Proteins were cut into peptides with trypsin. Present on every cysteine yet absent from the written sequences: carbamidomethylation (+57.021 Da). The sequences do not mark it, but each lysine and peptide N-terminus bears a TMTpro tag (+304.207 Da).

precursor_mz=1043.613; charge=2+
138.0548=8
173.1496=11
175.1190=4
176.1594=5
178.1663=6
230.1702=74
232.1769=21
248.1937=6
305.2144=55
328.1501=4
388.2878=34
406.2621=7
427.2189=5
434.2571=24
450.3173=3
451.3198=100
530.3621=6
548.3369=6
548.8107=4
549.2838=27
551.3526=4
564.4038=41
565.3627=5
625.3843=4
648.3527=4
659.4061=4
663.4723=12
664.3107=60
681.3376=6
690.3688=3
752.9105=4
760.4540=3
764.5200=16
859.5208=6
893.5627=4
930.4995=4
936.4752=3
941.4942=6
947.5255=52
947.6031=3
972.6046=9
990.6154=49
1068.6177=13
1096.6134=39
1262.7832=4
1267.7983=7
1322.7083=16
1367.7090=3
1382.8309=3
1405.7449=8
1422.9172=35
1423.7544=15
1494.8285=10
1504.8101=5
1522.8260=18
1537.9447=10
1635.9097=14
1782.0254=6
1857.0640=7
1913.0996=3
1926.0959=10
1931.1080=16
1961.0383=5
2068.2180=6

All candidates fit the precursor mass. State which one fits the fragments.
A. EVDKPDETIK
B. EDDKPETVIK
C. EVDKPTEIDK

Choice B (EDDKPETVIK). Matched b and y ions: 6 for A, 16 for B and 4 for C.

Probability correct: 99%
Ions assigned:
y1 451.3198
b3 664.3107
cleaved tag 305.2144
y6 990.6154
y2 564.4038
b4 1096.6134
y7 1422.9172
b2 549.2838
b1 434.2571
b8 1522.8260
b6 1322.7083
y4 764.5200
b7 1423.7544
b9 1635.9097
a4 1068.6177
y3 663.4723
y8 1537.9447
a8 1494.8285
y6-H2O 972.6046
b7-H2O 1405.7449
a1 406.2621
internal DK 548.3369
internal KP 530.3621
b8-H2O 1504.8101
internal PETV 427.2189
internal PET 328.1501
internal KPE 659.4061
y5 893.5627
b8-H2O^2+ 752.9105
internal KPET 760.4540